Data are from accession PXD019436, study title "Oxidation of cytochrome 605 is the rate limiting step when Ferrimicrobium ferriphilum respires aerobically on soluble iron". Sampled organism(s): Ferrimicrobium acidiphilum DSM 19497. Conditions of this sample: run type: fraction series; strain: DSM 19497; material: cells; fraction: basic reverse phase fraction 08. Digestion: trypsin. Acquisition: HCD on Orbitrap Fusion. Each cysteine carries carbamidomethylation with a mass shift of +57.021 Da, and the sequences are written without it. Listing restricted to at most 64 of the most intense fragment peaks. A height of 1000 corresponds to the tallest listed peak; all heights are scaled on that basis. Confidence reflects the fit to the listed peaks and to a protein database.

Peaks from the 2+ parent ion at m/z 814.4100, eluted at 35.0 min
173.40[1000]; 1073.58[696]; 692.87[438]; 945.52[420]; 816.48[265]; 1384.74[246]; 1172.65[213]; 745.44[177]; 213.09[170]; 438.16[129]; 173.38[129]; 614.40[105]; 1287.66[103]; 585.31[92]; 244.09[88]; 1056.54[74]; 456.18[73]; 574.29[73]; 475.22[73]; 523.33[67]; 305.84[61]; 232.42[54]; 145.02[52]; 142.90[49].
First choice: ENPDVQEAMLQVVR [0.99]
Formula: C68H114N20O24S
Monoisotopic mass: 1626.8036 Da
Error: +1.2 ppm
Share of listed intensity explained: 66%
Protein match: maltose alpha-D-glucosyltransferase (treS, A0A0D8FYM6)
Observed mass: 1626.805 Da
Cleavage: one end was not made by the enzyme
Order not fixed by the main ion series: E1-N2, L10-R14
Assigned peaks:
213.09: internal PD
244.09: b2
438.16: b4-H2O
456.18: b4
614.40: y5
692.87: y12++
745.44: y6
816.48: y7
945.52: y8
1056.54: y9-NH3
1073.58: y9
1172.65: y10
1287.66: y11
1384.74: y12